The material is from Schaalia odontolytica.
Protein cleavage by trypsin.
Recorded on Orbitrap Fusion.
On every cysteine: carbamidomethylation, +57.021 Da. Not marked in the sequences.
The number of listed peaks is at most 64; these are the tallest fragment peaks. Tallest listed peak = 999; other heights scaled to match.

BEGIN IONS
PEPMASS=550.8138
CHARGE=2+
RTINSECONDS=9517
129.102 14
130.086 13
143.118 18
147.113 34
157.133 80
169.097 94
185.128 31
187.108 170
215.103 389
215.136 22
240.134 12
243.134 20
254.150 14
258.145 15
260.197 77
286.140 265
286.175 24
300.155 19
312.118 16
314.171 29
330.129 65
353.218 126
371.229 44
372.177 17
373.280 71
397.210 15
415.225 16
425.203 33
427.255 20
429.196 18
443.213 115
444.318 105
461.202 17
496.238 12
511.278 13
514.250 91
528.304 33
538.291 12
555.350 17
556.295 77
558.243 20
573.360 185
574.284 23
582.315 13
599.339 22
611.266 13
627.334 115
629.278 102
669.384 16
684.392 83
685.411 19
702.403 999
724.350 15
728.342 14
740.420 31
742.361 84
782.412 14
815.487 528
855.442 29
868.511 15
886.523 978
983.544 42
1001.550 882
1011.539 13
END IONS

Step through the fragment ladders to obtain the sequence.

Taking the precursor at m/z 550.8138 with its charge of 2+, we get a neutral mass of 1099.613 Da.

y ladder as read from the C-terminus, with water plus a proton (19.018) as the base:
y1 147.113: +128.095 = K
y2 260.197: +113.084 = L/I
y3 373.280: +113.083 = L/I
y4 444.318: +71.038 = A
y5 573.360: +129.042 = E
y6 702.403: +129.043 = E
y7 815.487: +113.084 = L/I
y8 886.523: +71.036 = A
y9 1001.550: +115.027 = D
MH+ minus the last y ion: 99.07 = V

b series from the N-terminal end, starting value H+ (1.007):
b2 215.103: +214.096 = a gap that fits D + V (order open)
b3 286.140: +71.037 = A
b? 728.342: +442.202 = a gap that this step does not resolve
What is left from the last b ion to MH+ less water: 354.27 = a gap that this step does not resolve

matched_peptide = VDAIEEALLK; calculated_mass = 1099.612 Da. Note that the steps do not separate L from I.

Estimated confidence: 99%
Fragment assignments:
129.102,y1-H2O
130.086,y1-NH3
147.113,y1
157.133,AI-CO internal
185.128,AI internal
187.108,a2
215.103,b2
243.134,IE internal
258.145,a3
260.197,y2
286.140,b3
300.155,DAI internal
312.118,EEA-H2O internal
314.171,AIE internal
330.129,EEA internal
372.177,IEE internal
373.280,y3
427.255,EALL internal
429.196,DAIE internal
443.213,AIEE internal
444.318,y4
555.350,y5-H2O
573.360,y5
684.392,y6-H2O
702.403,y6
728.342,b7
815.487,y7
868.511,y8-H2O
886.523,y8
983.544,y9-H2O
1001.550,y9